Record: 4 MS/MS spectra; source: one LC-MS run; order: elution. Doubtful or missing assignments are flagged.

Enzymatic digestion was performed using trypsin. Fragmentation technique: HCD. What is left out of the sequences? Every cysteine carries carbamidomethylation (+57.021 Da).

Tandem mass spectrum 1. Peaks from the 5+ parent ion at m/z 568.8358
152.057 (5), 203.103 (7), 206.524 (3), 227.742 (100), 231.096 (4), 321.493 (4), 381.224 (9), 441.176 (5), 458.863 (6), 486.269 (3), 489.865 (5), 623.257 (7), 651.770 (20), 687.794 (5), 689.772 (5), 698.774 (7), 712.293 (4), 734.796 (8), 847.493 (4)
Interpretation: TENAGDQHGGGGGGGSGAAGGGGGENYDDPHK [toss-up]
Marked peaks:
203.103,a2
231.096,b2
381.224,y3
623.257,y12 2+
651.770,y13 2+
689.772,b17-H2O 2+
698.774,b17 2+

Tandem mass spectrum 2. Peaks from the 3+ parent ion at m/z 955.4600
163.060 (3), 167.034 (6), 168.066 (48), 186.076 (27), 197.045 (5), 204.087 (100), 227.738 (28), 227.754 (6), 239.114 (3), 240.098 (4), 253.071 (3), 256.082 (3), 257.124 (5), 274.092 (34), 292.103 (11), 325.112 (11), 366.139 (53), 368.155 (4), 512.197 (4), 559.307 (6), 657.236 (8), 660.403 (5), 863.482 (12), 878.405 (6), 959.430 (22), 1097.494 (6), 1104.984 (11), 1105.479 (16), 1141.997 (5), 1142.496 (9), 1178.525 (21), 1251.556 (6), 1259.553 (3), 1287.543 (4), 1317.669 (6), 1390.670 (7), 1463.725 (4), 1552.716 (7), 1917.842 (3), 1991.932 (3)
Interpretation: QQQQQQQQQQQQQQQQQQPDLSK [toss-up]
Marked peaks:
239.114,b2-H2O
240.098,b2-NH3
257.124,b2
368.155,b3-NH3
559.307,y5

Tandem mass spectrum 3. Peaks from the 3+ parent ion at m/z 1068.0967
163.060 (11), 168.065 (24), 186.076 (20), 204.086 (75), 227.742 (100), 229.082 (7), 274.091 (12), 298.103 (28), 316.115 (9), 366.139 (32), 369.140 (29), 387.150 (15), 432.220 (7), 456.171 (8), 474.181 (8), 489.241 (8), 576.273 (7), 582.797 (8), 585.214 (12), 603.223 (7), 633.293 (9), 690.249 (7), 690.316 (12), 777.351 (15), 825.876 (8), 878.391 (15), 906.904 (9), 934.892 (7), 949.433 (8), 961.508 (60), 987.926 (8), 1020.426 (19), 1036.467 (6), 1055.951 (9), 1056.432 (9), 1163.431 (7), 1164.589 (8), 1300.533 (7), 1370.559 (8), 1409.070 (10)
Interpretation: [Acetyl]-ADSASESDTDAAGGGPAAMQSSCSATSGGSGGGGGGK [near certain]
Theoretical neutral mass: 3201.2695 Da | Matched intensity: 41%
Marked peaks:
229.082,b2
298.103,b3-H2O
316.115,b3
369.140,b4-H2O
387.150,b4
432.220,y6
456.171,b5-H2O
474.181,b5
489.241,y7
576.273,y8
585.214,b6-H2O
603.223,b6
633.293,y9
690.249,b7
690.316,y10
777.351,y11
878.391,y12
934.892,y22 2+
949.433,y13
1020.426,y25 2+
1036.467,y14
1055.951,y26 2+
1163.431,b12
1300.533,y31 2+
1370.559,y17

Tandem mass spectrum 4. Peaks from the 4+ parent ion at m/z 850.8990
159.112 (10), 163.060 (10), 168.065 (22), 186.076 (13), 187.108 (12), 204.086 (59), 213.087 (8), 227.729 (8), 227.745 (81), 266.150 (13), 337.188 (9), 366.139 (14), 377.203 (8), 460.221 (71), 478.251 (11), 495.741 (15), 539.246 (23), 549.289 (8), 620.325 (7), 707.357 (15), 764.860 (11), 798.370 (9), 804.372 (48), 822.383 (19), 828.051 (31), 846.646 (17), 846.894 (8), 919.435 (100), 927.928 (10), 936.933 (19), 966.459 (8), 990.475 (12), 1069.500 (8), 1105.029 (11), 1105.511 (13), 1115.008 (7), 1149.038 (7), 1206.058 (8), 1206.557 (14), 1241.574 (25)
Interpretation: VSLGDSAQMPSAHHGPQATPPAASDAPDSAATTEK [very likely]
Theoretical neutral mass: 3399.5637 Da | Matched intensity: 69%
Marked peaks:
159.112,a2
187.108,b2
213.087,internal PD
266.150,internal PPA
337.188,internal PPAA
377.203,y3
460.221,y9 2+
478.251,y4
495.741,y10 2+
539.246,internal PPAASD
549.289,y5
620.325,y6
707.357,y7
764.860,y16 2+
804.372,b25 3+
822.383,y8
828.051,b26 3+
846.646,p-NH3 4+
846.894,p-NH3 4+ iso1
919.435,y9
927.928,b19-H2O 2+
936.933,b19 2+
990.475,y10
1069.500,b22 2+
1105.029,b23 2+
1206.058,b25 2+
1206.557,b25 2+ iso1
1241.574,b26 2+